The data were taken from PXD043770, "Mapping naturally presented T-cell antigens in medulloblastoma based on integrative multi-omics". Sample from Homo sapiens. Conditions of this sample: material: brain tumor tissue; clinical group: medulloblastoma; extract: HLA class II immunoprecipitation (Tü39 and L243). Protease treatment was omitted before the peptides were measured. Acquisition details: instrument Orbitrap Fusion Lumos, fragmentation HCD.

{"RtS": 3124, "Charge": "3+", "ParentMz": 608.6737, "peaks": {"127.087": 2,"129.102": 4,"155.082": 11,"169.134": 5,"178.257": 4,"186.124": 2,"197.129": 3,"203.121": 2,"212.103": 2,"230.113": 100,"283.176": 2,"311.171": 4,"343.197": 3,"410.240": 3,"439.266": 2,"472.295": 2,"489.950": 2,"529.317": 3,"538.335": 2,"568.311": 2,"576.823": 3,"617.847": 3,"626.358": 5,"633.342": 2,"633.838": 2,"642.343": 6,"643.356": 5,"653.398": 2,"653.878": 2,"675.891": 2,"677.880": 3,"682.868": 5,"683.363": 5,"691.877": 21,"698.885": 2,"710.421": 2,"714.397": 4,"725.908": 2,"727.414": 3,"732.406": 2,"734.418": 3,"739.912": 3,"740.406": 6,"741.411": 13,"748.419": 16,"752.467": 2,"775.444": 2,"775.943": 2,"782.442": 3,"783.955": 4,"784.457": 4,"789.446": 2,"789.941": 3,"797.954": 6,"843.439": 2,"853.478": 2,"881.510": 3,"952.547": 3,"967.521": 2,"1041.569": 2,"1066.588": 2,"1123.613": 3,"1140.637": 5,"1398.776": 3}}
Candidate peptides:
  VPGGVKTIEANGKMVIPGG (0.99)
Mods: none
Calculated mass: 1822.9975 Da
Precursor error: +1.0 ppm
Explained intensity: 71%
Neutral mass: 1822.999 Da
Residues whose order the peaks leave open: V1-P2, T7-I8, P17-G19
Fragment assignments: 230.113: y3; 691.877: b14^2+; 748.419: y15-18^2+; 741.411: b15^2+; 155.082: internal-PG; 797.954: b16^2+; 626.358: b13^2+; 169.134: a2; 683.363: b14-17^2+; 682.868: b14-18^2+; 311.171: b4; 197.129: b2; 881.510: b9; 789.941: b16-17^2+ M+1; 952.547: b10; 410.240: b5; 1123.613: b12; 617.847: b13-17^2+; 343.197: y4; 1066.588: b11; 283.176: a4; 752.467: b8; 538.335: b6; 439.266: internal-PGGVK; 127.087: internal-PG-28; 698.885: y14-18^2+; 732.406: b15-18^2+; 789.446: b16-17^2+; 472.295: internal-KMVI; 186.124: internal-GK; 212.103: y3-18